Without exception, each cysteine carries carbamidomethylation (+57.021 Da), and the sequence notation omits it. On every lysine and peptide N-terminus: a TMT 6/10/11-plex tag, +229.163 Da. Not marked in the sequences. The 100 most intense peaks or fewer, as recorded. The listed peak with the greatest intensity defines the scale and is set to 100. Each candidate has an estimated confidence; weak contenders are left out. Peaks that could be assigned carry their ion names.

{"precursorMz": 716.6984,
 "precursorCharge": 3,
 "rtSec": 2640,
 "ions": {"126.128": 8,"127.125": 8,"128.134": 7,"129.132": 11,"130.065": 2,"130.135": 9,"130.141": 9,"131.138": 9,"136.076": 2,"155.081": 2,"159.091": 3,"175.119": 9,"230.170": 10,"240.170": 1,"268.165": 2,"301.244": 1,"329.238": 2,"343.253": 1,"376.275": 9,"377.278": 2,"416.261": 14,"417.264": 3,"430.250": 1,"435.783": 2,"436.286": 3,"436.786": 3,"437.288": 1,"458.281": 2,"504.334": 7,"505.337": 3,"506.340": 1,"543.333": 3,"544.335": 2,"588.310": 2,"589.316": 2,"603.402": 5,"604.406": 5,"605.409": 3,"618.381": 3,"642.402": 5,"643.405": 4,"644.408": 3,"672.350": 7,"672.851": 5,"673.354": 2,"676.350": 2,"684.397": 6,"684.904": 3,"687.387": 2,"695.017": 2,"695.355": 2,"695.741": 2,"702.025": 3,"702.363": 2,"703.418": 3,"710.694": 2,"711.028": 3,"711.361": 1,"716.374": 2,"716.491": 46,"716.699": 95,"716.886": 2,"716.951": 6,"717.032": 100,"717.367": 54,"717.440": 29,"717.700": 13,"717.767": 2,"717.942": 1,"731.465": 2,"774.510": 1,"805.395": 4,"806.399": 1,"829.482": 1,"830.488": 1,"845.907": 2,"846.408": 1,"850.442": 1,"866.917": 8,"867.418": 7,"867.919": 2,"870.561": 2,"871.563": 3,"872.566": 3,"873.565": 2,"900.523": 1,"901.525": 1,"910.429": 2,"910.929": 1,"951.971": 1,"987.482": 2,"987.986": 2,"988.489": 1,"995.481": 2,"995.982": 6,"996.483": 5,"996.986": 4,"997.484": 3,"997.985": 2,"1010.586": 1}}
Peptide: not identified
Precursor neutral mass: 2147.073 Da

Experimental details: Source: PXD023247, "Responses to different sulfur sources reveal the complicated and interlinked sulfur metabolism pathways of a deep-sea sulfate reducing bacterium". This sample is of Oceanidesulfovibrio marinus origin. The sample: run type: fraction series; strain: CS1; material: cells. Enzymatic digestion was performed using trypsin. Fragmentation by HCD; spectra measured on Q Exactive Plus.